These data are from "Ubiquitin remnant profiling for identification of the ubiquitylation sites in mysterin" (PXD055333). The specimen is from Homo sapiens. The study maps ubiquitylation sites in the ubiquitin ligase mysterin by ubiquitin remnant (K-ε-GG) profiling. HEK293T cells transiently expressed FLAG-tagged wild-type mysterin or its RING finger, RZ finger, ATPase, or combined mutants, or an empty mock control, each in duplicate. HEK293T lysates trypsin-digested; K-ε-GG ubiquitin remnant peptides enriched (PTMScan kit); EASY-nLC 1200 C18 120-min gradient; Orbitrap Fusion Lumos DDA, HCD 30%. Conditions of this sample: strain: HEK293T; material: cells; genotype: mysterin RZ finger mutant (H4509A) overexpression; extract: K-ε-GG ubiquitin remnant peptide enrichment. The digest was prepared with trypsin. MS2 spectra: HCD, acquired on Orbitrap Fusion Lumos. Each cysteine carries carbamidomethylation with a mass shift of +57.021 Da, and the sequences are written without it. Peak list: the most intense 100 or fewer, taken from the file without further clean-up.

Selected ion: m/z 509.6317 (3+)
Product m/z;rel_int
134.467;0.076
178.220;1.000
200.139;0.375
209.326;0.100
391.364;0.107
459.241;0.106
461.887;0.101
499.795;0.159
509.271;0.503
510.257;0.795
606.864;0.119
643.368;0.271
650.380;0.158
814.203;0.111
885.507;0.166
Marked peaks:
y3 +HFR: 459.24
y5 +AI: 643.37
y6 +K(gg): 885.51
y7 2+ +L: 499.80
y9 2+ +TI: 606.86
y10 2+ +S: 650.38
a2: 200.14
ID: NLSTILK(gg)AIHFR (confidence 99%)
Chemical formula: C69H115N21O18
Precursor error: +0.2 ppm
Matched intensity: 33%
Bonds covered: 6 of 11
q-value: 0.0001
Taxon: Homo sapiens
Observed mass: 1525.873 Da
Order not fixed by the main ion series: N1-L2, T4-I5, A8-I9, H10-R12